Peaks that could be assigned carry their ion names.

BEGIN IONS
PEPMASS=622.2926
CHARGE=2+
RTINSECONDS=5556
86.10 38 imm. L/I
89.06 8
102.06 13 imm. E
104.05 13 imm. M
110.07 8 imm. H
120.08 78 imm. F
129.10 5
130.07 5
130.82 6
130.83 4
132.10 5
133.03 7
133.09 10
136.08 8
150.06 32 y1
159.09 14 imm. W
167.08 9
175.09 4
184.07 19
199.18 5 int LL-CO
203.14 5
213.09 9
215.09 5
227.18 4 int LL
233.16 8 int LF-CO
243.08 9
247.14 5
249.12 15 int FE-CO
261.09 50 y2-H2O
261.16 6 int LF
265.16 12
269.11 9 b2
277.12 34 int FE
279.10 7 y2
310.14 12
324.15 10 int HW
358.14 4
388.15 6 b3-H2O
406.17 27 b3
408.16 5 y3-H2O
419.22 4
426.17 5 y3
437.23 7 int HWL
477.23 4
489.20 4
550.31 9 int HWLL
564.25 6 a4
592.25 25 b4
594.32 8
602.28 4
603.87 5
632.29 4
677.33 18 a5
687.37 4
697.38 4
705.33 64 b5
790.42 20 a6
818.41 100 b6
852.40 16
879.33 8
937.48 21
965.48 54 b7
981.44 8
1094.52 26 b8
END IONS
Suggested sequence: MHHWLLFEM
Estimated confidence: 99%
Matched intensity: 75%
Protein: HLA class II histocompatibility antigen gamma chain (CD74, P04233)
Protein's organism: Homo sapiens
Measured neutral mass: 1242.571 Da
Order not shown by the fragments: M1-H2

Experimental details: The sample comes from Homo sapiens. The sample: material: lung tumor tissue; clinical group: non-small cell lung carcinoma; extract: MHC class I immunoprecipitation (W6/32), eluted peptides. Keep in mind that nobody digested this sample with a protease before measuring it. Acquisition was done on orbitrap.